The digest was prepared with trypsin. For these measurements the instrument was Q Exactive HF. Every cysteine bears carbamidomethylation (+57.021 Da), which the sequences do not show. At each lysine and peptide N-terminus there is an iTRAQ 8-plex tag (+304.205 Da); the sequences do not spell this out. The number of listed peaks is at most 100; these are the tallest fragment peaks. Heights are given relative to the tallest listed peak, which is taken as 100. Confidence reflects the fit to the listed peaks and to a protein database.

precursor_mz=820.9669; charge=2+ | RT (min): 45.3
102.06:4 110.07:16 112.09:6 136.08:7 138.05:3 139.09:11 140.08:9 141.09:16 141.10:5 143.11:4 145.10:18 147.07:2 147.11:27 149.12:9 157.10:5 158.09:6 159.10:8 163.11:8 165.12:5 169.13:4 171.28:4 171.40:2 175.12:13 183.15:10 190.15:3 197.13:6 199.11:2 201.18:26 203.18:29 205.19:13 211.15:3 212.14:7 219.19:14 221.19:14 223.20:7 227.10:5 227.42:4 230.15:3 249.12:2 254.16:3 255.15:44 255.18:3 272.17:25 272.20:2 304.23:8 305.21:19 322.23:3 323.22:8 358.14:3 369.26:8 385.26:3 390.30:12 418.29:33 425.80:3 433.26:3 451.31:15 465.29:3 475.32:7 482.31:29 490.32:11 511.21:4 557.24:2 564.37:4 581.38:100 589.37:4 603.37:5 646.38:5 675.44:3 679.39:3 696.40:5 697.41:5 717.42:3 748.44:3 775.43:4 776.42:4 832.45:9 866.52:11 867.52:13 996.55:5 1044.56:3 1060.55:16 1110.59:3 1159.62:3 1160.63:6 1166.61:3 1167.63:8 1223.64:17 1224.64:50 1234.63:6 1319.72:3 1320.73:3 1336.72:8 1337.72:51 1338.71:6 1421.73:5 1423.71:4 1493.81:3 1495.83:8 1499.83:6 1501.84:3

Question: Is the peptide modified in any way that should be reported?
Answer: No.

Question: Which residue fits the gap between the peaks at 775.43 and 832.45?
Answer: A residue mass of 57.02, that of glycine (G), matches the observed gap of 57.02.

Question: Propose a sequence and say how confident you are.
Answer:
  IGGNEGIDVPIPR, 0.99

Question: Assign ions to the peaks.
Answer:
581.38 → y5
255.15 → y2-NH3
418.29 → b1
482.31 → y4
272.17 → y2
1223.64 → y12
1060.55 → b8
175.12 → y1
390.30 → a1
866.52 → y8
832.45 → b6
475.32 → b2
112.09 → R-NH3 immonium
158.09 → y1-NH3
696.40 → y6
646.38 → b4
775.43 → b5
102.06 → E immonium
679.39 → y6-NH3
465.29 → y4-NH3
1166.61 → y11
385.26 → y3
1159.62 → b9

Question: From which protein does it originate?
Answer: Far upstream element-binding protein 1 (FUBP1, A0A452EGN5), residues 293 to 305; it is shared, with other genes numbering 2.

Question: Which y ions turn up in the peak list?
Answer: y1, y2, y3, y4, y5, y6, y8, y11 and y12.